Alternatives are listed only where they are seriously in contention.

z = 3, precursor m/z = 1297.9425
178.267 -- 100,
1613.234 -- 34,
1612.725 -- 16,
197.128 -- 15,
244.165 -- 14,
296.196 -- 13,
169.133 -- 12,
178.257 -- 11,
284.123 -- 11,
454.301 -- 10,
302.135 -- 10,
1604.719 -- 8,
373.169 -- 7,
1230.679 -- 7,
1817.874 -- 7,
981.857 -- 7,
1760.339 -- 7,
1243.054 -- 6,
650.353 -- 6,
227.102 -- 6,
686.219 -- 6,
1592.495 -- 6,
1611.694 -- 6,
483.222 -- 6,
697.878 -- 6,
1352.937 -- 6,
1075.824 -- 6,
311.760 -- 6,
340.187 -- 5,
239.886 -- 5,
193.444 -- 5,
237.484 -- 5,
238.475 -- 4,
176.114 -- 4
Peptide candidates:
1. ETAAPVVPELSSDIDSSNFDDIEDDKGDVETFPIPK | 60%
Marked peaks:
ion	m/z
y2	244.165
y4	454.301
y11	1230.679
y16	1817.874
y29 2+	1612.725
y32 2+	1760.339
b3	302.135
b4	373.169
b3-H2O	284.123
b7-H2O	650.353
internal-PVV	296.196
internal-PEL	340.187
y29 2+ 13C	1613.234

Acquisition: Putamen and entorhinal cortex patches lysed in RIPA; 5 µg protein short SDS-PAGE, in-gel trypsin digestion, peptide extraction; label-free LC-MS/MS on Orbitrap Fusion Lumos. Sample details: organism: Papio (baboon). Protein cleavage by trypsin. Spectra from Orbitrap Fusion Lumos, fragmentation method HCD.